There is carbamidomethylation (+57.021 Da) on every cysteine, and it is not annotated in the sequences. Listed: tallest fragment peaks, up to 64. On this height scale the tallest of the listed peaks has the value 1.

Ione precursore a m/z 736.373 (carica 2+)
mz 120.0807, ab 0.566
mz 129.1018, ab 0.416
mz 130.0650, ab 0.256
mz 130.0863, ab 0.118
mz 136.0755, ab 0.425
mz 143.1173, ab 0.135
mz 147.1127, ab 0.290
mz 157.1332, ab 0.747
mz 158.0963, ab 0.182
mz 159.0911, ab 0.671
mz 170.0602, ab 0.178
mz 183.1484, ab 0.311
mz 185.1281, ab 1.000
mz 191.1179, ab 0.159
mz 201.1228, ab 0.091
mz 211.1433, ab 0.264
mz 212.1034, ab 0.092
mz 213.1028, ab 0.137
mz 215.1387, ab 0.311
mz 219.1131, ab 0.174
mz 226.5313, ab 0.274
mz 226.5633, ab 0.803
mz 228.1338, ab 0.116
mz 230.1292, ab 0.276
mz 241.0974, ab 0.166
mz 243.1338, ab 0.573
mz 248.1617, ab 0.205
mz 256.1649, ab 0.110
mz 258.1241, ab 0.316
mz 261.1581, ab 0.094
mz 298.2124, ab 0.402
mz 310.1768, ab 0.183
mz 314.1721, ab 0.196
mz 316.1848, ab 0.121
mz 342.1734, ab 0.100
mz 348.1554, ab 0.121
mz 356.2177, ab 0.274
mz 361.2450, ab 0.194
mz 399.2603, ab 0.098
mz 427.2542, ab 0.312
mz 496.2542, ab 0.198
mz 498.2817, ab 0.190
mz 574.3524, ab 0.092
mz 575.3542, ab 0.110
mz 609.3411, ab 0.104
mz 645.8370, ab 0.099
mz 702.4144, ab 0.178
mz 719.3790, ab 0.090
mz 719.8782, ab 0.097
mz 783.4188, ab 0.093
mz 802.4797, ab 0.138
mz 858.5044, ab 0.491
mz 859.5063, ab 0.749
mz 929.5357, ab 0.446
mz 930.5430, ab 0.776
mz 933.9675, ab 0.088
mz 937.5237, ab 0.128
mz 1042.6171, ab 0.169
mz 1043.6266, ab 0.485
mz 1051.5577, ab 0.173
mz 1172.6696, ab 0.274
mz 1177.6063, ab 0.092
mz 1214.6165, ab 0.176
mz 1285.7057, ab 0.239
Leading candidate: WAYNGTGILWYK
How sure: very strong
Lower-ranked matches: -
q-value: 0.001 | Species: Fervidobacterium pennivorans
Explained peaks:
m/z 129.1018: y1-H2O
m/z 130.0863: y1-NH3
m/z 136.0755: Y immonium
m/z 147.1127: y1
m/z 159.0911: W immonium
m/z 230.1292: a2
m/z 258.1241: b2
m/z 310.1768: y2
m/z 496.2542: y3
m/z 609.3411: y4
m/z 937.5237: y8
m/z 1051.5577: y9
m/z 1214.6165: y10
Apparently also in the isolation window: AILELAGVQNVLTK (2+, m/z 734.94): b2 185.1281, y2 248.1617, b3 298.2124, y3 361.2450, b4 427.2542, y5 574.3524, y6 702.4144, y8 858.5044

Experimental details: Organism: Fervidobacterium pennivorans DSM 9078. Conditions of this sample: strain: DSM 9078; genome: CP003260. The sample was digested using trypsin. Spectrometer: Orbitrap Exploris 480.